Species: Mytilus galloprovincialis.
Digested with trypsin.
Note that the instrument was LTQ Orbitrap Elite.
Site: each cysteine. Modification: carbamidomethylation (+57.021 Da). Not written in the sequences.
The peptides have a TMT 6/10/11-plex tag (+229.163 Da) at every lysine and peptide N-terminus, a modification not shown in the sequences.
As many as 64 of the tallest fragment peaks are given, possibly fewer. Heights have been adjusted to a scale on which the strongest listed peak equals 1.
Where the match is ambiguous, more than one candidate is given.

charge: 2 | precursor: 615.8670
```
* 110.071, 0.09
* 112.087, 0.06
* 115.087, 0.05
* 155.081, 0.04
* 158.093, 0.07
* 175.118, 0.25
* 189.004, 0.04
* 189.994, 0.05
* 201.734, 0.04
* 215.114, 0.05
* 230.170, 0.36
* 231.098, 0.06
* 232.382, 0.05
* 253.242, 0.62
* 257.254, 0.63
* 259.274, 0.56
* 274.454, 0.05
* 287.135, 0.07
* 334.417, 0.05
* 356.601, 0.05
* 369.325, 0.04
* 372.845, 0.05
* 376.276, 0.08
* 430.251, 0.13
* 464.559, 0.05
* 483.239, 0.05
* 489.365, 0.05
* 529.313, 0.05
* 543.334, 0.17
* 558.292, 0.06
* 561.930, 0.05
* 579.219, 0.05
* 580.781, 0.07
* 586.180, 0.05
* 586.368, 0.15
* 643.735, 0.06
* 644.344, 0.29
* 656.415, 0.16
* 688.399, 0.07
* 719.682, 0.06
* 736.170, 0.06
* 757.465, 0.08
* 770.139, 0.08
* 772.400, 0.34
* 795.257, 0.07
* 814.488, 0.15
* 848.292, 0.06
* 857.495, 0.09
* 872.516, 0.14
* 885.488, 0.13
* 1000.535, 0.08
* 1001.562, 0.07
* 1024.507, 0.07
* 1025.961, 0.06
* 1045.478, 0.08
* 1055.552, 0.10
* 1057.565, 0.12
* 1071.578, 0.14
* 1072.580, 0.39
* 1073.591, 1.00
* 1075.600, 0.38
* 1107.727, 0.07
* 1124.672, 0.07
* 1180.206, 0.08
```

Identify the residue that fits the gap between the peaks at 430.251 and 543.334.
A difference of 113.083 is observed; it matches leucine or isoleucine (L/I), residue mass 113.084.

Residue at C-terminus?
R, that is, arginine.

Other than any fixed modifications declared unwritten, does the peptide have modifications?
No, nothing to report.

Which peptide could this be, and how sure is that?
EAILTGLER
Confidence in the match: 99%

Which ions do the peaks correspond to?
175.118 → y1
688.399 → y6
872.516 → y8
430.251 → b2
543.334 → b3
656.415 → b4
757.465 → b5
814.488 → b6
158.093 → y1-NH3
287.135 → y2-NH3
558.292 → y5-NH3
112.087 → immonium R-NH3
230.170 → intact tag
Probably mixed in: GLEDQLLGR (2+), giving y5 586.368, b4 644.344, b5 772.400, b6 885.488